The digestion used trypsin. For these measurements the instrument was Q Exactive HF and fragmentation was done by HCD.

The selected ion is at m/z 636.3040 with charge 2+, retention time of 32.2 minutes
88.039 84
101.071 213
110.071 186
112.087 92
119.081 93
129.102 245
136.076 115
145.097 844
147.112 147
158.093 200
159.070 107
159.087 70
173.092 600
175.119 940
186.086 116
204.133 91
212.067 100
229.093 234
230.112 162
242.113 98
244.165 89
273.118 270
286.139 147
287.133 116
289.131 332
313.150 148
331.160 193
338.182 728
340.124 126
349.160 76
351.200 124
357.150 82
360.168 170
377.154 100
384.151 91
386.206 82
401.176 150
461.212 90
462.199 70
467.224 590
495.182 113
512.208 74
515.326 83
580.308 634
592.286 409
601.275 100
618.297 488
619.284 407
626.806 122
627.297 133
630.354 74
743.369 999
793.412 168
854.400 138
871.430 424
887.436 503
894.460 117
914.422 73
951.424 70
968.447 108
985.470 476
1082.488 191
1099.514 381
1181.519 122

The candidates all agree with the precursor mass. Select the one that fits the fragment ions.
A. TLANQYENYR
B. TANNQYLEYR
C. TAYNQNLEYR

Answer B: TANNQYLEYR.

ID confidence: firm, 99%
Peak assignments: 101.071 -> immonium Q | 112.087 -> immonium R-NH3 | 136.076 -> immonium Y | 145.097 -> a(2) | 158.093 -> y(1)-NH3 | 173.092 -> b(2) | 175.119 -> y(1) | 186.086 -> int. AN | 229.093 -> int. NN | 287.133 -> b(3) | 338.182 -> y(2) | 357.150 -> int. NNQ | 384.151 -> b(4)-NH3 | 401.176 -> b(4) | 467.224 -> y(3) | 512.208 -> b(5)-NH3 | 580.308 -> y(4) | 627.297 -> prec-H2O²⁺ | 743.369 -> y(5) | 854.400 -> y(6)-NH3 | 871.430 -> y(6) | 968.447 -> y(7)-NH3 | 985.470 -> y(7) | 1082.488 -> y(8)-NH3 | 1099.514 -> y(8)